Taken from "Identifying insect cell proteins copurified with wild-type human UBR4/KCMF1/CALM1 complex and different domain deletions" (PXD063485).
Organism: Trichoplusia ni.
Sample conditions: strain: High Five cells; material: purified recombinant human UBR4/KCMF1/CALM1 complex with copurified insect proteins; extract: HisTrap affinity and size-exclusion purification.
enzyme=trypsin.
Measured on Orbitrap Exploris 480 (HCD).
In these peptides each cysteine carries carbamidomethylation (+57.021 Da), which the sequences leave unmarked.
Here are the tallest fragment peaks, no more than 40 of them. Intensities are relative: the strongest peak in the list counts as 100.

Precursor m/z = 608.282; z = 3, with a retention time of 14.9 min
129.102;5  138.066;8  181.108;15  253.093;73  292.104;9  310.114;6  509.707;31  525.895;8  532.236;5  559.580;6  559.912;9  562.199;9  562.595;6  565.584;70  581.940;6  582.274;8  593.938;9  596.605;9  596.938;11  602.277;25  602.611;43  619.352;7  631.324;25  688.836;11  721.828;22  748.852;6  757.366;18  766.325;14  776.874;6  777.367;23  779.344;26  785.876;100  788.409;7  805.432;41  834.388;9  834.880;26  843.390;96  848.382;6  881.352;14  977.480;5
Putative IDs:
  HDGHDRQGDWNTRTK, near certain, 99%
Mods: none
Calculated monoisotopic mass: 1821.8255 Da
Share of listed intensity explained: 74%
Bonds covered: 8 of 14
From protein: La-related protein 1-like (LOC113508673, A0A7E5X2W4)
Position in protein: 852-866
Precursor neutral mass: 1821.824 Da
Peak identities:
619.352  y5
805.432  y6
977.480  y8
631.324  y10(2+)
688.836  y11(2+)
757.366  y12(2+)
785.876  y13(2+)
843.390  y14(2+)
562.595  y14(3+)
253.093  b2
310.114  b3
562.199  b5
509.707  b9(2+)
129.102  y1-18
788.409  y6-17
748.852  y12-17(2+)
776.874  y13-18(2+)
777.367  y13-17(2+)
834.388  y14-18(2+)
834.880  y14-17(2+)
292.104  b3-18
779.344  b13-18(2+)
602.277  precursor-18(3+)
602.611  precursor-17(3+)